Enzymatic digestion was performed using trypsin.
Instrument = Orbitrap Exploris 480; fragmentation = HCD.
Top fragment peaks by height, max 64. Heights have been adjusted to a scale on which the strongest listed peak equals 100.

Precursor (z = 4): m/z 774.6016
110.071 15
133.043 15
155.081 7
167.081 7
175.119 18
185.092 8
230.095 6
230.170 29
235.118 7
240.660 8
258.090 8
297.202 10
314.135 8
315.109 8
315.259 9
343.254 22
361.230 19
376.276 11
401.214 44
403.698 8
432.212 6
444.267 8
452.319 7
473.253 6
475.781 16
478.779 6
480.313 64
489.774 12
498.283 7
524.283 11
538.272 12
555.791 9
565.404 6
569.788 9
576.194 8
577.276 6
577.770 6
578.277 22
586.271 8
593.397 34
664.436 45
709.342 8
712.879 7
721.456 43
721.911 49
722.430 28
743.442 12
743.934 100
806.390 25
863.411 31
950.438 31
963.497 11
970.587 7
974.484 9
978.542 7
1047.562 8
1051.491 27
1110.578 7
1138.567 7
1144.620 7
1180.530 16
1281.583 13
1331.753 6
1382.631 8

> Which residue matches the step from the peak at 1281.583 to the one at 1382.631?
The gap is 101.048, which matches threonine (T), residue mass 101.048.

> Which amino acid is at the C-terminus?
Arginine, R.

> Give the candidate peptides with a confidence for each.
1. (+229.16)-LHLAGPC(+57.02)C(+57.02)PSEM(+15.99)DTTETSGPGNHPER (confident, 99%)

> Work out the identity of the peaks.
H immonium	110.071
C(cam) immonium	133.043
int GP	155.081
int PS-H2O	167.081
y1	175.119
int PS	185.092
int PC(+57.02)-CO	230.095
cleaved tag	230.170
int HP	235.118
b2++	240.660
int PC(+57.02)	258.090
b3++	297.202
int PSE	314.135
a1	315.259
b1	343.254
b5++	361.230
y3	401.214
y7++	403.698
y8++	432.212
a2	452.319
b2	480.313
b7++	489.774
y4	538.272
a3	565.404
b8++	569.788
int PSEM(+15.99)D	576.194
b3	593.397
b4	664.436
y6	709.342
b5	721.456
y7	806.390
y8	863.411
y9	950.438
b7	978.542
y10	1051.491
a8	1110.578
b8	1138.567
y11	1180.530
y12	1281.583
y13	1382.631

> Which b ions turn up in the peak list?
b1, b2, b3, b4, b5, b7 and b8.